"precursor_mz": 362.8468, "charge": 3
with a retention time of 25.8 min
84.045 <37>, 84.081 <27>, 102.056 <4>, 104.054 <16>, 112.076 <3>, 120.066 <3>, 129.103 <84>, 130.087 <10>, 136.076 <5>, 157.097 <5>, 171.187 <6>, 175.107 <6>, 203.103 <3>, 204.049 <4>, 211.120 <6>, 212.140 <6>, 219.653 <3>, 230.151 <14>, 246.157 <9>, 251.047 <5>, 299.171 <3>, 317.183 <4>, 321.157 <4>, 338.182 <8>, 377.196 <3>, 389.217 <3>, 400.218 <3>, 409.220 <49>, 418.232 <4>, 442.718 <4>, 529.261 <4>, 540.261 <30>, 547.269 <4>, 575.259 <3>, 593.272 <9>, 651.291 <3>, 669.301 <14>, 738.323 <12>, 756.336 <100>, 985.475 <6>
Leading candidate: TTKSEMARY - very high, 99%
Modifications: none; Elemental formula: C45H75N13O16S; Calculated monoisotopic mass: 1085.5175 Da; Precursor error: +0.9 ppm; Matched intensity: 71%; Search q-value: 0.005; Source protein: Neurofilament light polypeptide (NEFL, P07196); Organism: Homo sapiens
Fragment annotation:
- y2, 338.18
- y3, 409.22
- y4, 540.26
- y5, 669.30
- y6, 756.34
- y7^2, 442.72
- y8, 985.48
- b2, 203.10
- b4, 418.23
- b5, 547.27
- y2-17, 321.16
- y5-18, 651.29
- y6-18, 738.32
- b3-18^2, 157.10
- b4-18, 400.22
- b5-18, 529.26
- a2, 175.11
- internal TK-18, 212.14
- internal TK, 230.15
- internal TKS-18, 299.17
- internal TKS, 317.18
- imm E-18, 84.05
- imm K-17, 84.08
- imm E, 102.06
- imm M, 104.05
- imm Y, 136.08

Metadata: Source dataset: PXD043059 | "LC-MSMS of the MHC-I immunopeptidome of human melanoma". The sample is from Homo sapiens. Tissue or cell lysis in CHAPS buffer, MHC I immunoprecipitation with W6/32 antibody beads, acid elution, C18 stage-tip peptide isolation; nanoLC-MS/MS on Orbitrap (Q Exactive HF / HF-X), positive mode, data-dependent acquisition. Conditions of this sample: extract: MHC class I immunoprecipitated peptides. The samples were not digested with a protease.